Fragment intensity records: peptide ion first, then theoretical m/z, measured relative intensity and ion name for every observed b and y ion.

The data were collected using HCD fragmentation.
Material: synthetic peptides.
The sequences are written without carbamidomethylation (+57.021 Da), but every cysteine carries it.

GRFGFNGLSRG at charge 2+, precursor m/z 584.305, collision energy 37
214.1299	271 [b2]
232.1404	88 [y2]
319.1725	172 [y3]
432.2565	89 [y4]
489.2780	440 [y5]
546.7885	149 [b10++]
555.7938	523 [y10++]
603.3209	478 [y6]
679.3311	251 [b6]
736.3525	601 [b7]
750.3893	307 [y7]
807.4108	985 [y8]
849.4366	335 [b8]
936.4686	170 [b9]
954.4792	999 [y9]

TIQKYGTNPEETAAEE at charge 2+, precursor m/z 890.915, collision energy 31
148.0604	378 [y1]
215.1390	711 [b2]
277.1030	450 [y2]
343.1976	530 [b3]
348.1401	393 [y3]
419.1772	136 [y4]
471.2926	191 [b4]
520.2249	156 [y5]
566.7853	221 [b10++]
631.3066	151 [b11++]
634.3559	492 [b5]
649.2675	62 [y6]
681.8304	205 [b12++]
691.3774	164 [b6]
717.3490	140 [b13++]
752.8676	86 [b14++]
792.4250	198 [b7]
875.3629	723 [y8]
906.4680	999 [b8]
1132.5634	248 [b10]
1147.4750	73 [y11]
1261.6060	285 [b11]
1362.6536	122 [b12]
1433.6907	164 [b13]
1438.6333	90 [y13]
1566.6918	84 [y14]

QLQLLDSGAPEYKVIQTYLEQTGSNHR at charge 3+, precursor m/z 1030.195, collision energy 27
175.1190	78 [y1]
242.1499	253 [b2]
312.1779	24 [y2]
370.2085	299 [b3]
483.2926	199 [b4]
570.2743	84 [y5]
596.3766	96 [b5]
671.3220	125 [y6]
711.4036	75 [b6]
717.3420	76 [y12++]
771.9117	30 [b14++]
773.8840	36 [y13++]
798.4356	31 [b7]
799.3806	140 [y7]
887.4658	50 [y15++]
926.4942	84 [b9]
928.4232	168 [y8]
968.9974	55 [y16++]
1024.5386	999 [b18++]
1041.5072	137 [y9]
1082.0450	391 [y18++]
1117.5636	56 [y19++]
1146.0743	202 [y20++]
1189.5905	329 [y21++]
1204.5706	103 [y10]
1247.1039	539 [y22++]
1303.6459	389 [y23++]
1305.6182	167 [y11]
1360.1880	251 [y24++]
1433.6768	110 [y12]
1546.7609	65 [y13]

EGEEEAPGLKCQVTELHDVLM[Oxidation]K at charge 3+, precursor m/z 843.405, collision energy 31
147.1128	82 [y1]
187.0713	225 [b2]
294.1482	214 [y2]
316.1139	267 [b3]
379.6969	73 [y6++]
407.2323	137 [y3]
436.2390	67 [y7++]
445.1565	138 [b4]
506.3007	123 [y4]
551.2841	74 [y9++]
574.1991	120 [b5]
621.3276	167 [y5]
645.2362	161 [b6]
758.3865	207 [y6]
808.9104	74 [y13++]
865.4524	40 [y14++]
871.4706	135 [y7]
893.9631	87 [y15++]
942.4895	999 [y16++]
978.0081	234 [y17++]
1000.5132	117 [y8]
1011.9573	67 [b18++]
1042.5294	95 [y18++]
1101.5609	177 [y9]
1107.0507	56 [y19++]
1200.6293	94 [y10]
1427.6471	37 [b13]
1488.7185	54 [y12]

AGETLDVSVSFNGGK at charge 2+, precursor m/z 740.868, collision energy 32
129.0659	160 [b2]
147.1128	148 [y1]
258.1085	244 [b3]
261.1557	459 [y3]
359.1561	232 [b4]
375.1987	377 [y4]
522.2671	291 [y5]
587.2672	101 [b6]
609.2991	726 [y6]
708.3675	379 [y7]
795.3995	999 [y8]
894.4680	508 [y9]
1009.4949	870 [y10]
1122.5790	301 [y11]
1223.6266	163 [y12]

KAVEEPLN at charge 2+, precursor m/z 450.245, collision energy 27
133.0608	999 [y1]
200.1394	14 [b2]
246.1448	54 [y2]
279.1501	17 [b5++]
299.2078	65 [b3]
327.6765	42 [b6++]
343.1976	135 [y3]
428.2504	65 [b4]
472.2402	14 [y4]
557.2930	659 [b5]
654.3457	213 [b6]
767.4298	609 [b7]

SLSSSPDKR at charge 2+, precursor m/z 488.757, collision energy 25
175.1190	231 [y1]
201.1234	510 [b2]
288.1554	75 [b3]
303.2139	375 [y2]
345.1825	49 [y6++]
375.1874	17 [b4]
388.6985	595 [y7++]
445.2405	130 [y8++]
462.2195	30 [b5]
515.2936	135 [y4]
602.3256	125 [y5]
674.2991	114 [b7]
689.3577	227 [y6]
776.3897	999 [y7]

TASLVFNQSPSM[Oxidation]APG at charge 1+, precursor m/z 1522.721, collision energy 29
173.0921	31 [y2]
373.2082	66 [b4]
472.2766	126 [b5]
575.2494	999 [y6]
619.3450	80 [b6]
662.2814	343 [y7]
733.3879	61 [b7]
790.3400	118 [y8]
861.4465	169 [b8]
904.3829	83 [y9]
948.4785	272 [b9]
1051.4513	74 [y10]
1132.5634	49 [b11]
1350.6359	133 [y13]

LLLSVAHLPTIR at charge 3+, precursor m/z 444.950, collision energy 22
175.1190	5 [y1]
227.1754	187 [b2]
243.6554	2 [y4++]
300.1974	5 [y5++]
340.2595	11 [b3]
368.7269	26 [y6++]
404.2454	50 [y7++]
424.2737	4 [b8++]
453.7796	39 [y8++]
486.3035	69 [y4]
497.2956	207 [y9++]
553.8376	999 [y10++]
599.3875	32 [y5]
610.3797	184 [y11++]
734.4559	5 [b7]
736.4464	26 [y6]
807.4835	11 [y7]

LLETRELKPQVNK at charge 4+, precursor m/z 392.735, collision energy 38
147.1128	640 [y1]
227.1754	105 [b2]
261.1557	577 [y2]
293.1714	460 [y5++]
360.2242	643 [y3]
428.2504	63 [b7++]
478.2822	61 [y8++]
488.2827	159 [y4]
585.3355	999 [y5]
606.8566	63 [y10++]
671.3779	134 [y11++]
742.4094	278 [b6]